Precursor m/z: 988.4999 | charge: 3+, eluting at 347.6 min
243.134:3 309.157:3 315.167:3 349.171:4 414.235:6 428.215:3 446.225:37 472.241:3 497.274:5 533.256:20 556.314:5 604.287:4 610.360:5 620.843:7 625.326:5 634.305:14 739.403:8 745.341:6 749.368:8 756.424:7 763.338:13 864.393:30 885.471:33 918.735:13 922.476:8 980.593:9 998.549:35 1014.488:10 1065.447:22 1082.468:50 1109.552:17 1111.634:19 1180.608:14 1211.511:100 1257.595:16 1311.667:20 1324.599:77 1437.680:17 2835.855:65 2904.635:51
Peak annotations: [(349.17, "y3"), (446.23, "y4"), (533.26, "y5"), (634.31, "y6"), (763.34, "y7"), (864.39, "y8"), (1082.47, "y9"), (1211.51, "y10"), (1324.60, "y11"), (1437.68, "y12"), (315.17, "b4"), (414.24, "b5"), (756.42, "b8"), (885.47, "b9"), (998.55, "b10"), (1111.63, "b11"), (428.22, "y4-H2O"), (745.34, "y7-H2O"), (1065.45, "y9-NH3"), (497.27, "b6-H2O"), (610.36, "b7-H2O"), (739.40, "b8-NH3"), (243.13, "internal EI"), (472.24, "internal TLQE")]
Top hit: VGSAVTLQEILEASQLIEW[Dioxidation]TETSPSDK, 0.90
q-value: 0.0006 | Protein: SAG-related sequence SRS12B (TGRH88_020900, Q1JSB5) | Position in protein: 138-164 | Measured neutral mass: 2962.478 Da | Order not shown by the fragments: V1-A4, T6-Q8, E12-Q15, S25-K27

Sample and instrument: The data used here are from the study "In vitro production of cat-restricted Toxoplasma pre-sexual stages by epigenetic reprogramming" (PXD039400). Organisms in this study: Homo sapiens and Toxoplasma gondii RH. Sample conditions: strain: RH AP2XII-1 mAID / AP2XI-2 mAID; material: infected human foreskin fibroblast cells; genotype: AP2XII-1 and AP2XI-2 conditional double knockdown (auxin-inducible degron); treatment: indole-3-acetic acid (AP2 depletion); time: 48 h; medium: DMEM with 10% fetal bovine serum. Enzyme used for proteolysis: trypsin. For these measurements the instrument was Q Exactive HF.